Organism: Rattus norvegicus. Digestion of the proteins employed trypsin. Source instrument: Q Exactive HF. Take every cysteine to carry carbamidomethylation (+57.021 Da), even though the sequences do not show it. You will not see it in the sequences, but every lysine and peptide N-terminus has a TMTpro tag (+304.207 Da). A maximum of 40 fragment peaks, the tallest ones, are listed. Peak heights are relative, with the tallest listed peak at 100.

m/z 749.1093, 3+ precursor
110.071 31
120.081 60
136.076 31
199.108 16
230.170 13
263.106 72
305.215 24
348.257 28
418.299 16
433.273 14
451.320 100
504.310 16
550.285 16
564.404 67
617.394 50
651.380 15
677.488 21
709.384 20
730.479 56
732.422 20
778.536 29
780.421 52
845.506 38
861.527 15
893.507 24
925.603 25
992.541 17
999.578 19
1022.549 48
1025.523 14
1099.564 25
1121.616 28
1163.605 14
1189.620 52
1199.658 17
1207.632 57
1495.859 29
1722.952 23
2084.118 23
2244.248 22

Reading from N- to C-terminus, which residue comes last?
Lysine, symbol K.

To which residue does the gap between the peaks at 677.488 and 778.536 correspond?
The two peaks differ by 101.048; this matches threonine (T), residue mass 101.048.

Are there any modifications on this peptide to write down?
Yes, the following: oxidation on M6.

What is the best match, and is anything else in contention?
QALIDM(ox)NTLFTLLK (very high, 99%)

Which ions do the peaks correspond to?
- 451.32: y1
- 564.40: y2
- 677.49: y3
- 778.54: y4
- 925.60: y5
- 433.27: b1
- 504.31: b2
- 617.39: b3
- 730.48: b4
- 845.51: b5
- 992.54: b6
- 1207.63: b8
- 1189.62: b8-18
- 120.08: immonium F
- 305.22: tag ion

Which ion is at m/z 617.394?
m/z 617.394 is due to b3, that is, the first 3 residues (QAL), charge 1+.